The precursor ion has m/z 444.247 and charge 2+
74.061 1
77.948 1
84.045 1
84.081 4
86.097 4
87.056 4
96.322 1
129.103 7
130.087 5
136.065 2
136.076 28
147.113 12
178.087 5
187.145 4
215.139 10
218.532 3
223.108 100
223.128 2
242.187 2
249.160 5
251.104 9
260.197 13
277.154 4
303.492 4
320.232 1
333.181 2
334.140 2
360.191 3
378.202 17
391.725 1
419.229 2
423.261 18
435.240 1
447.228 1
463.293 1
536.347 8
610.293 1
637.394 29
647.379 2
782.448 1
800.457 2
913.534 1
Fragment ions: 147.113 y1 +K, 260.197 y2 +L, 423.261 y3 +Y, 536.347 y4 +L, 637.394 y5 +T, 800.457 y6 +Y, 251.104 b2 +SY, 129.103 y1-H2O, 130.087 y1-NH3, 242.187 y2-H2O, 782.448 y6-H2O, 391.725 y6-H2O(2+), 334.140 b3-H2O, 447.228 b4-H2O, 610.293 b5-H2O, 223.108 a2, 435.240 precursor-H2O(2+), 187.145 int TL-CO, 215.139 int TL, 249.160 int LY-CO, 277.154 int LY, 360.191 int YTL-H2O, 378.202 int YTL, 74.061 immonium T, 84.081 immonium K-NH3, 86.097 immonium L/I, 136.076 immonium Y
Peptide call: SYTLYLK
Probability: 0.99
Not ruled out: none close
Modified residues: none
Share of listed intensity explained: 90%
Bonds covered: 6 of 6
Neutral mass: 886.479 Da

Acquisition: The material is from Drosophila melanogaster. Conditions of this sample: material: cultured cells; medium: Schneider's Drosophila medium; time: 48 h. The digestion used trypsin. Acquisition: HCD on Q Exactive HF.